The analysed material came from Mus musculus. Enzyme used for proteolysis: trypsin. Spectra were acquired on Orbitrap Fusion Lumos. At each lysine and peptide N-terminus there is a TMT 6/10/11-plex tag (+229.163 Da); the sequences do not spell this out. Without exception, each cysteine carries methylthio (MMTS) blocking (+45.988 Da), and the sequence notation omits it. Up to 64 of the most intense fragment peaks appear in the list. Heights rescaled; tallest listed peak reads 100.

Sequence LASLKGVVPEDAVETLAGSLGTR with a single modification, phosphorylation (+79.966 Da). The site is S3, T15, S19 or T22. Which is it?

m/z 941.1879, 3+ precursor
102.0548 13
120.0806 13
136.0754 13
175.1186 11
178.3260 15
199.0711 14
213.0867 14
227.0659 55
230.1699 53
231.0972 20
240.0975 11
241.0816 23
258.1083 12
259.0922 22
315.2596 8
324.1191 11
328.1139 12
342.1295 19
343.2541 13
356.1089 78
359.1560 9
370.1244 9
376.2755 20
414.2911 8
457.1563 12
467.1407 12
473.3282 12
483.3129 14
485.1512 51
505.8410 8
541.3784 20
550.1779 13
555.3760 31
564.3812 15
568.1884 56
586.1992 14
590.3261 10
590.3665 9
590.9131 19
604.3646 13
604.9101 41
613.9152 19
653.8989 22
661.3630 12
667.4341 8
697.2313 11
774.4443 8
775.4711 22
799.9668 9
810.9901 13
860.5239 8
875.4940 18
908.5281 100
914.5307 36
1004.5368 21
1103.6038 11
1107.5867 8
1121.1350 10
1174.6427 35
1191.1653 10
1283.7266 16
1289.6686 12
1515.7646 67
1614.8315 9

The site is S3, that is, LAS(ph)LKGVVPEDAVETLAGSLGTR. For b8^2+ at 653.8989, y12 at 1174.6427 and y15 at 1515.7646, S3 gives a match and placement on T15 gives none. Agreement with b8^2+ at 653.8989, y12 at 1174.6427 and y15 at 1515.7646 is found for S3 but not for S19. ion(s): b8^2+ at 653.8989, y12 at 1174.6427 and y15 at 1515.7646 | fits: S3 | does not fit: T22.

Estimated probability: 0.99
Assigned peaks: 175.1186: y1 | 590.3261: y6 | 661.3630: y7 | 774.4443: y8 | 875.4940: y9 | 1004.5368: y10 | 1103.6038: y11 | 1174.6427: y12 | 1289.6686: y13 | 1515.7646: y15 | 1614.8315: y16 | 1121.1350: y20^2+ | 343.2541: b1 | 414.2911: b2 | 604.3646: b7^2+ | 653.8989: b8^2+ | 1191.1653: y22-H3PO4^2+ | 483.3129: b3-H3PO4 | 505.8410: b6-H3PO4^2+ | 555.3760: b7-H3PO4^2+ | 604.9101: b8-H3PO4^2+ | 775.4711: b11-H3PO4^2+ | 810.9901: b12-H3PO4^2+ | 860.5239: b13-H3PO4^2+ | 315.2596: a1 | 908.5281: p-H3PO4^3+ | 213.0867: int ET-H2O | 231.0972: int ET | 324.1191: int PED-H2O | 342.1295: int PED | 102.0548: imm E | 230.1699: whole tag